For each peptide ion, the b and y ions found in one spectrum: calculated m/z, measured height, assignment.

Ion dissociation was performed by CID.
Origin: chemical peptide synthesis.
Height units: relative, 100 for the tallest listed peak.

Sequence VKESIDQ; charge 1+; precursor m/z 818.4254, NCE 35
262.103 8 y2+
357.213 8 b3+
375.187 2 y3+
444.245 4 b4+
462.219 3 y4+
557.329 36 b5+
591.262 10 y5+
672.356 100 b6+
719.357 8 y6+

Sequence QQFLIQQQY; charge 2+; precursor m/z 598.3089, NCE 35
182.081 6 y1+
257.124 10 b2+
310.140 57 y2+
404.193 5 b3+
438.198 27 y3+
517.277 18 b4+
566.257 86 y4+
630.361 100 b5+
679.341 19 y5+
758.420 46 b6+
792.425 5 y6+
886.478 18 b7+
939.493 2 y7+
1014.537 13 b8+

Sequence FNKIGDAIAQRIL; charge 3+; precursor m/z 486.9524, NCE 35
245.186 3 y2+
262.119 3 b2+
265.176 3 y4++
300.695 27 y5++
338.177 2 b6++
357.237 12 y6++
373.695 9 b7++
390.214 6 b3+
392.756 2 y7++
401.287 15 y3+
430.237 39 b8++
450.269 2 y8++
465.756 28 b9++
478.780 2 y9++
503.298 2 b4+
529.346 50 y4+
535.322 2 y10++
560.319 1 b5+
599.369 14 y11++
600.383 100 y5+
607.836 19 b11++
656.391 7 y12++
664.378 56 b12++
675.346 4 b6+
713.467 5 y6+
746.383 28 b7+
859.467 12 b8+
930.504 1 b9+

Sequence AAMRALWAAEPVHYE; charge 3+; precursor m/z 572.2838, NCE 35
307.676 2 b6++
311.124 4 y2+
322.656 23 y5++
387.177 9 y6++
400.715 11 b7++
422.695 20 y7++
430.223 3 b4+
436.234 37 b8++
448.183 8 y3+
458.214 24 y8++
471.753 40 b9++
501.260 8 b5+
536.274 100 b10++
547.251 4 y4+
551.254 17 y9++
584.800 2 b11++
614.344 17 b6+
634.334 5 b12++
644.304 98 y5+
702.864 7 b13++
721.365 3 y12++
773.346 32 y6+
784.396 25 b14++
786.885 6 y13++
800.424 19 b7+
822.404 1 y14++
844.384 32 y7+
871.461 16 b8+
915.421 11 y8+
942.498 8 b9+
1071.540 6 b10+
1101.500 1 y9+

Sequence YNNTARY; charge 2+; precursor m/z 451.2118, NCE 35
182.081 12 y1+
278.114 64 b2+
312.659 3 y5++
338.182 14 y2+
360.675 19 b6++
369.680 5 y6++
392.156 8 b3+
409.219 35 y3+
493.204 9 b4+
510.267 33 y4+
564.241 2 b5+
624.310 100 y5+
720.342 16 b6+
738.353 14 y6+

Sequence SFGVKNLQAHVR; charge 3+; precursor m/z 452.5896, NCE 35
175.119 1 y1+
206.127 2 y3++
235.108 9 b2+
274.187 2 y2+
292.129 4 b3+
362.217 1 y6++
373.713 1 b7++
391.198 2 b4+
411.246 6 y3+
419.238 2 y7++
437.743 2 b8++
482.283 14 y4+
483.286 15 y8++
532.820 5 y9++
541.791 2 b10++
561.331 100 y10++
591.325 1 b11++
610.342 4 y5+
633.336 2 b6+
634.865 1 y11++
723.426 1 y6+
746.420 2 b7+
837.469 2 y7+

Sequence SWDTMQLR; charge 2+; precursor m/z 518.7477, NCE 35
175.119 5 y1+
274.119 47 b2+
288.203 7 y2+
389.146 15 b3+
416.262 12 y3+
475.232 7 y7++
490.193 23 b4+
547.302 12 y4+
621.234 6 b5+
648.350 20 y5+
749.292 5 b6+
763.377 100 y6+
862.376 6 b7+

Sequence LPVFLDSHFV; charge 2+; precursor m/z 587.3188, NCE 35
211.144 13 b2+
265.155 13 y2+
310.213 19 b3+
359.182 3 y6++
402.214 8 y3+
455.245 55 b8++
457.281 28 b4+
482.250 23 y8++
489.246 38 y4+
528.779 49 b9++
530.777 85 y9++
570.365 100 b5+
604.273 28 y5+
685.392 28 b6+
717.357 36 y6+
772.424 1 b7+
864.425 49 y7+
909.483 25 b8+
963.493 32 y8+
1060.546 4 y9+